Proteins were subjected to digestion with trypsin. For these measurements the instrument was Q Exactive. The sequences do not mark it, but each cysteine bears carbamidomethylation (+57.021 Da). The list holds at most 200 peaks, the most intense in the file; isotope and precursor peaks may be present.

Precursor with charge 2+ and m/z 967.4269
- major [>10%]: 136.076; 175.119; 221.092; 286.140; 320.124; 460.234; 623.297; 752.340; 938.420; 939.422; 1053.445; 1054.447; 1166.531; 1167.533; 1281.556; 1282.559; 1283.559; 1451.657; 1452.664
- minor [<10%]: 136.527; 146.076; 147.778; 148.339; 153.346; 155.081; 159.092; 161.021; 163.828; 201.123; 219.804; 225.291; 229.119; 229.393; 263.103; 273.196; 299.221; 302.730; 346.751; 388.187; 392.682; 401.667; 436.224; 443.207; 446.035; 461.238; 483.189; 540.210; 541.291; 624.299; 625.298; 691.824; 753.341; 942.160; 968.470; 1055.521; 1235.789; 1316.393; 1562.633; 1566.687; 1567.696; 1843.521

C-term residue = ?
R, arginine.

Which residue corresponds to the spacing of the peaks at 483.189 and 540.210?
The distance between the peaks is 57.021, which fits the residue mass of glycine (G), 57.021.

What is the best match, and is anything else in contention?
YGFDGLDLDWEYPGMR
Confidence: 0.99

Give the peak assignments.
immonium Y at 136.076; int. PG at 155.081; immonium W at 159.092; y1 at 175.119; int. LD-CO at 201.123; b2 at 221.092; int. LD at 229.119; int. FD at 263.103; int. DGL at 286.140; int. GFD at 320.124; y4-NH3 at 443.207; y4 at 460.234; y4 isotope at 461.238; b4 at 483.189; b5 at 540.210; y5 at 623.297; y5 isotope at 624.299; y6 at 752.340; y6 isotope at 753.341; y7 at 938.420; y7 isotope at 939.422; y8 at 1053.445; y8 isotope at 1054.447; y9 at 1166.531; y9 isotope at 1167.533; y10 at 1281.556; y10 isotope at 1282.559; y10 2nd isotope at 1283.559; y12 at 1451.657; y12 isotope at 1452.664; y13 at 1566.687; y13 isotope at 1567.696

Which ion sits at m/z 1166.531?
m/z 1166.531, ion y9, the last 9 residues (LDWEYPGMR), charge 1+.

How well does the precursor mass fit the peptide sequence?
Since the calculated m/z is 967.4249, the error works out to +2.1 ppm.